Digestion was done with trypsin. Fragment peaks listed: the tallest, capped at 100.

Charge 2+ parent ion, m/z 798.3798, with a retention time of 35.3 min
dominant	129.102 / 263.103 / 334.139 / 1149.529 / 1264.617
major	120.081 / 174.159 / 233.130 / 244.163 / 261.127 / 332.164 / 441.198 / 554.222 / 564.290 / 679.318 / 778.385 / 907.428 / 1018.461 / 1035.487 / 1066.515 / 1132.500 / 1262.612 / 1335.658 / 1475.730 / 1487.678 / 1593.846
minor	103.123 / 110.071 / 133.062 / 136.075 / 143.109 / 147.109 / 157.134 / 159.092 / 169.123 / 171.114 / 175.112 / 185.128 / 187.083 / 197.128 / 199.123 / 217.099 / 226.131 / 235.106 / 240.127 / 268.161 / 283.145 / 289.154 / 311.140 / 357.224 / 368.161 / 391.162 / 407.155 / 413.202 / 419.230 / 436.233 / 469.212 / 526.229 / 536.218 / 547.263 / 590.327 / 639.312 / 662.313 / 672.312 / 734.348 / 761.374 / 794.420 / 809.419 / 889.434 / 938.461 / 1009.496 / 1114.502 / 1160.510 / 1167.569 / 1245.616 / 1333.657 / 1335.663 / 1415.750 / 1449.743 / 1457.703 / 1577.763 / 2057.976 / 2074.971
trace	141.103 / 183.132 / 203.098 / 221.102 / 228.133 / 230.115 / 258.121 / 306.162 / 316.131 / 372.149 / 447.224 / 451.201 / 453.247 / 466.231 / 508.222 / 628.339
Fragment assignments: 120.081 imm. F, 235.106 a2+, 263.103 b2+, 316.131 b3-H2O+, 334.139 b3+, 372.149 int NQE, 391.162 int DQF, 419.230 a4+, 436.233 y3+, 447.224 b4+, 547.263 y4-NH3+, 564.290 y4+, 679.318 y5+, 778.385 y6+, 907.428 y7+, 1018.461 y8-NH3+, 1035.487 y8+, 1132.500 y9-NH3+, 1149.529 y9+, 1262.612 y10+, 1333.657 y11+
Top hit: FDAINQEVDQFNR (very strong, 99%)
Modifications: none
Chemical formula: C69H102N20O24
Calculated mass: 1594.7376 Da
Share of listed intensity explained: 38%
Cleavages seen: 9 of 12
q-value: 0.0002
Specificity: one end was not made by the enzyme